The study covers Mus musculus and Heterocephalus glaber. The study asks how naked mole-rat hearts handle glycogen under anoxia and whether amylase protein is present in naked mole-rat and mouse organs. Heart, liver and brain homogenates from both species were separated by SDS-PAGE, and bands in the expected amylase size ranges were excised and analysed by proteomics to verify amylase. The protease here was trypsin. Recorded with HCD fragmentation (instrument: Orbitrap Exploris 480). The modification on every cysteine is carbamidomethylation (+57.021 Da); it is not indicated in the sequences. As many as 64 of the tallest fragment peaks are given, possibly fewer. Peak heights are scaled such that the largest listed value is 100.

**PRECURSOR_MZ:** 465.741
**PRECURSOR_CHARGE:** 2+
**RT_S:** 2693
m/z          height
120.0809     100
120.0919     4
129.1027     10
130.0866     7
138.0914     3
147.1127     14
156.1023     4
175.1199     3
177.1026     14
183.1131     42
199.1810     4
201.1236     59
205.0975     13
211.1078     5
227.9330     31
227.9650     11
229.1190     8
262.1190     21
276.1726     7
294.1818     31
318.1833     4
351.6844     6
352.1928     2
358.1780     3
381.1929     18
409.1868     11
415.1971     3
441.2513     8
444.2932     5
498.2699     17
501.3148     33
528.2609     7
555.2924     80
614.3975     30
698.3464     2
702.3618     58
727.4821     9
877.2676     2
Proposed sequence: EVFGGFFK
Estimated confidence: confident, 99%
Mods: none
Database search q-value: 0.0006
Peak labels: 120.0809 is imm(F) | 129.1027 is y1-H2O | 130.0866 is y1-NH3 | 147.1127 is y1 | 177.1026 is internal FG-CO | 201.1236 is a2 | 205.0975 is internal FG | 211.1078 is b2-H2O | 229.1190 is b2 | 262.1190 is internal FGG | 276.1726 is y2-H2O | 294.1818 is y2 | 351.6844 is y6^2+ | 358.1780 is b3-H2O | 409.1868 is internal FGGF | 415.1971 is b4-H2O | 441.2513 is y3 | 498.2699 is y4 | 555.2924 is y5 | 702.3618 is y6